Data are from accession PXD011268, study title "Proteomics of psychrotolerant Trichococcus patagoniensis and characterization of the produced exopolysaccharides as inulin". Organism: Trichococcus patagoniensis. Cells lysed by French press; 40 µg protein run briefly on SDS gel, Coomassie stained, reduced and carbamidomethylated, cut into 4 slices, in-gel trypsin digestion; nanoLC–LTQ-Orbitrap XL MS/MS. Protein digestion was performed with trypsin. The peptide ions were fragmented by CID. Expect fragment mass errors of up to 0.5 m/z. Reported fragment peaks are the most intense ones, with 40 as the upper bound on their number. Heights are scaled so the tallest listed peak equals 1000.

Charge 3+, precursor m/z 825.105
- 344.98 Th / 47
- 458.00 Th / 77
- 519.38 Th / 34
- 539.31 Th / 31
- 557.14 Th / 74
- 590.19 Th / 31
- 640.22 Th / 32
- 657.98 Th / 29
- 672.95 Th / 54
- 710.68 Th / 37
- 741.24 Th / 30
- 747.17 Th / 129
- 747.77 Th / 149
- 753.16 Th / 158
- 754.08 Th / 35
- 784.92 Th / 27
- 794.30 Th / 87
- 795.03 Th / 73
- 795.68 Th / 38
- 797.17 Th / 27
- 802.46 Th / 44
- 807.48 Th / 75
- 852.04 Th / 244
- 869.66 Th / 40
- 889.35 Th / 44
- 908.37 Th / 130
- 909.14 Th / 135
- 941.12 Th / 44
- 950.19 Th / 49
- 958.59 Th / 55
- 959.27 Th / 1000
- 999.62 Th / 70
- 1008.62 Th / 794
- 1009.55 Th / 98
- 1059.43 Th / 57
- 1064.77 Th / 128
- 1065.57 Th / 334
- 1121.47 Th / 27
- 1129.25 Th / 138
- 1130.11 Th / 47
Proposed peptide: SEQIVTIDGADAKDLDDAISLKR
Chance of being right: 90%
Could also be: -
Molecular formula: C104H177N29O40
Matched intensity: 69%
Bonds covered: 7 of 22
Protein's organism: Trichococcus patagoniensis
Measured neutral mass: 2472.293 Da
Order not shown by the fragments: S1-Q3, G9-D16, D17-R23
Matched peaks:
  959.27 y18^2+
  1008.62 y19^2+
  1065.57 y20^2+
  852.04 y16^2+
  753.16 b7-H2O or y21^3+
  1129.25 y21^2+ or b11
  908.37 y17^2+
  747.17 y21-H2O^3+
  794.30 y15^2+
  458.00 b4
  557.14 b5
  344.98 b3
  802.46 y7
  640.22 b6-H2O